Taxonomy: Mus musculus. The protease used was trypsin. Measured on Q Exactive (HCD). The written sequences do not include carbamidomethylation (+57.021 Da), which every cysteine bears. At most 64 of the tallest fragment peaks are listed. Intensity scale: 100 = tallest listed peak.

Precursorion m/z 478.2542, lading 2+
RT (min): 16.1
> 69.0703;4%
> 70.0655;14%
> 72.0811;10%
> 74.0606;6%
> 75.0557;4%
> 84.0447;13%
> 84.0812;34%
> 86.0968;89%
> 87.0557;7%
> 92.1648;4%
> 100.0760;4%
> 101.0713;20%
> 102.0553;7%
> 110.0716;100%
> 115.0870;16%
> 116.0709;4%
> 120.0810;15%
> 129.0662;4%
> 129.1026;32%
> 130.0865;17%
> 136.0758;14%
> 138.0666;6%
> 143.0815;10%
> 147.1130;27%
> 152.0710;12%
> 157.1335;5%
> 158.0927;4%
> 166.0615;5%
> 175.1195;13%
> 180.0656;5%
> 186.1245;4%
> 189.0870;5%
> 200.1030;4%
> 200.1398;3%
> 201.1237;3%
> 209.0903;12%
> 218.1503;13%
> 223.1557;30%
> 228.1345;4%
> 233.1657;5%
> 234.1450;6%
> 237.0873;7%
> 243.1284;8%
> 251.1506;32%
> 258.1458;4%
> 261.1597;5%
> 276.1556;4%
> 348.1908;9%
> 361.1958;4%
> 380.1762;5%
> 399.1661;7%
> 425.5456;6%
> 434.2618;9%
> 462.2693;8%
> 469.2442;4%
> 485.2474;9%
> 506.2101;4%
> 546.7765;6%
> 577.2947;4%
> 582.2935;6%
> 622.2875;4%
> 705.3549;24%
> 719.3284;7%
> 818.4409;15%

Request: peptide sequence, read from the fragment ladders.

The 2+ precursor ion, m/z 478.2542, has neutral mass 954.494 Da.

y fragments, read from the C-terminus, starting with one water and one proton (19.018):
y1 175.1195: +156.1017 = R
y(n) 462.2693: +287.1498 = perhaps M + R (order unknown)
y(n) 577.2947: +115.0254 = D
y(n) 705.3549: +128.0602 = Q
y(n) 818.4409: +113.0860 = L/I
From the final y ion to the full peptide (MH+): 137.06 = H

Result: HLQD[gap 287.1498]R, incomplete where a mass is shown. L is written for L/I.

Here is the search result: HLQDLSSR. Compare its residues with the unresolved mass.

- LSS: calculated 287.148, observed 287.1498
Whole peptide: calculated 954.488 Da, measured 954.494.

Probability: 99%
Assigned peaks: 175.1195 y1 +R, 462.2693 y4 +LSS, 577.2947 y5 +D, 705.3549 y6 +Q, 818.4409 y7 +L, 251.1506 b2 +HL, 158.0927 y1-NH3, 361.1958 b3-H2O, 223.1557 a2, 469.2442 precursor-H2O++, 201.1237 internal LS, 84.0447 immonium Q-NH3, 86.0968 immonium L/I, 101.0713 immonium Q, 110.0716 immonium H